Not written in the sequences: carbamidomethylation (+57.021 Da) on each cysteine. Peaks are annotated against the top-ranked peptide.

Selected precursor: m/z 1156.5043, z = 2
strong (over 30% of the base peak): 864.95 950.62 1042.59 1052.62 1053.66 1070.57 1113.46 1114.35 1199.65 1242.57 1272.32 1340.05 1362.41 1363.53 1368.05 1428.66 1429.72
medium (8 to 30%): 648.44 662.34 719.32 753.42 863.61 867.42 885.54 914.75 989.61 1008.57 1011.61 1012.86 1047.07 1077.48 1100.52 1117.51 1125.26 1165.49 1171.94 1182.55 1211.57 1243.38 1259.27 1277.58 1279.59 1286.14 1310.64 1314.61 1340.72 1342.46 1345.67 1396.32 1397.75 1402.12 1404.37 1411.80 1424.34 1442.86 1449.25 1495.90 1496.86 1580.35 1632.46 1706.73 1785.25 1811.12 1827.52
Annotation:
| m/z | ion |
|---|---|
| 648.44 | y6 |
| 863.61 | y8 |
| 950.62 | y9 |
| 1113.46 | y10 |
| 1242.57 | y11 |
| 1428.66 | y12 |
| 1706.73 | y14 |
| 753.42 | b6 |
| 1070.57 | b8 |
| 1199.65 | b9 |
| 1362.41 | b10 |
| 867.42 | b7-NH3 |
| 1052.62 | b8-H2O |
| 1182.55 | b9-NH3 |
| 1345.67 | b10-NH3 |
| 1042.59 | a8 |
| 1114.35 | y10 isotope |
| 1243.38 | y11 isotope |
| 1363.53 | b10 isotope |
| 1429.72 | y12 isotope |
Proposed peptide: EYANQFMWEYSTNYGQAPL (prob. 99%)
Modifications: none | Formula: C106H142N24O33S | Calculated monoisotopic mass: 2310.9892 Da | Error: +2.1 ppm | Cleavages seen: 8 of 18 | Protein match: Vitamin D-binding protein (GC, P02774) | Position in protein: 154-172 | Species: Homo sapiens | Order not fixed by the main ion series: E1-Q5, T12-N13, Y14-L19

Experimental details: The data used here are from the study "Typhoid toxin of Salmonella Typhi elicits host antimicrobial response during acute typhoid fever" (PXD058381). The sample analysed here came from Homo sapiens. Plasma proteomics of human participants challenged with wild-type toxigenic or toxin-negative Salmonella Typhi, compared with uninfected baseline samples. The study asks which host proteins are released in response to typhoid toxin during bacteraemia. Conditions of this sample: material: blood plasma, immunodepleted of 14 abundant proteins. The protein sample was treated with trypsin for digestion. Mass spectrometer: LTQ Orbitrap Elite. Fragmentation method: CID. Fragment m/z values are accurate only to about 0.5.